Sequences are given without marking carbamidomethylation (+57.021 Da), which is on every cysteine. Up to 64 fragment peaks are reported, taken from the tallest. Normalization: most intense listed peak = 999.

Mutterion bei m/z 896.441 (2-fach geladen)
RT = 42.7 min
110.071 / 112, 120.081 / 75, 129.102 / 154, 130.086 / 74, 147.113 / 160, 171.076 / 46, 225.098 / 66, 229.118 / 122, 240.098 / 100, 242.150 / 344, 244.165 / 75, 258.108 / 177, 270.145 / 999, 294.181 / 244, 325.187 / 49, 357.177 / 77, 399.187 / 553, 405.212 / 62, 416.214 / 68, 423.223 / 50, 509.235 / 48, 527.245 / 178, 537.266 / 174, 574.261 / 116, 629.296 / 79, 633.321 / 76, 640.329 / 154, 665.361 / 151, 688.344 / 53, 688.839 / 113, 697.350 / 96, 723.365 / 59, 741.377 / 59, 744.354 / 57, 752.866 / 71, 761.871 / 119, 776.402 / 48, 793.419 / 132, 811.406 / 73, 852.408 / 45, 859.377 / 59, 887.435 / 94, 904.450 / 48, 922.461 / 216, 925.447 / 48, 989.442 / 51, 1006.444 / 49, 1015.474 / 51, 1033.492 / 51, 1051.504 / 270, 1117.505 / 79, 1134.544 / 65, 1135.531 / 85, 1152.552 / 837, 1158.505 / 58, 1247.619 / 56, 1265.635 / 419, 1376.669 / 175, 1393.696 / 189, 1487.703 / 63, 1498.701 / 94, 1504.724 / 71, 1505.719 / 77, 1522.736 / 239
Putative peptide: (+27.99)-AAVEQLTEEQKNEFK
Probability: 0.90
Calculated monoisotopic mass: 1790.8687 Da
Backbone bonds with an ion: 13 of 14
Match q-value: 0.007
Annotation:
120.081 → immonium F
129.102 → y1-H2O
130.086 → y1-NH3
147.113 → y1
171.076 → b2
229.118 → internal VE
240.098 → internal EQ-H2O
242.150 → a3
258.108 → internal EQ
270.145 → b3
294.181 → y2
357.177 → internal VEQ
399.187 → b4
405.212 → y3-H2O
423.223 → y3
509.235 → b5-H2O
527.245 → b5
537.266 → y4
633.321 → y10++
640.329 → b6
665.361 → y5
688.344 → y11-H2O++
688.839 → y11-NH3++
697.350 → y11++
723.365 → b7-H2O
741.377 → b7
752.866 → y12-H2O++
761.871 → y12++
793.419 → y6
811.406 → y13++
852.408 → b8-H2O
887.435 → p-H2O++
904.450 → y7-H2O
922.461 → y7
1033.492 → y8-H2O
1051.504 → y8
1134.544 → y9-H2O
1135.531 → y9-NH3
1152.552 → y9
1247.619 → y10-H2O
1265.635 → y10
1376.669 → y11-NH3
1393.696 → y11
1498.701 → b13
1504.724 → y12-H2O
1505.719 → y12-NH3
1522.736 → y12

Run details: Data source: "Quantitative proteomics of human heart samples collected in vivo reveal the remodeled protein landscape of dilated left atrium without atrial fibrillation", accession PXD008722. Source organism: Homo sapiens. The protein sample was treated with trypsin for digestion. Instrument = Q Exactive; fragmentation = HCD.